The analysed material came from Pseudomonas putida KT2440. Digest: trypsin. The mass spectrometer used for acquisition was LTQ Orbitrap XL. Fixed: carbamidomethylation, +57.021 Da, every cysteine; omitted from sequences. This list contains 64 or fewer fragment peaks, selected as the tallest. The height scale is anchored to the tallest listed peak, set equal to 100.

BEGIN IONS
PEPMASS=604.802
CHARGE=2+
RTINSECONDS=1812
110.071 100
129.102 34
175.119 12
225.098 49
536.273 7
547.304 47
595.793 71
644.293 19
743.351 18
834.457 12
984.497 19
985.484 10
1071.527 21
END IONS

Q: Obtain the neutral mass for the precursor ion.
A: With 1.00728 as the proton mass, (m/z − 1.00728) × 2 = 1207.589 Da.

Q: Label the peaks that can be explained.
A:
ion	m/z
y1 +R	175.119
y5	644.293
y6 +V	743.351
y8 +QL	984.497
y9 +S	1071.527
y9^2	536.273
b2 +HS	225.098
b5-H2O	547.304
parent-H2O^2	595.793
imm H	110.071

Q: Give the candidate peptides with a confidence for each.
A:
  HSQLVTHACR | 99%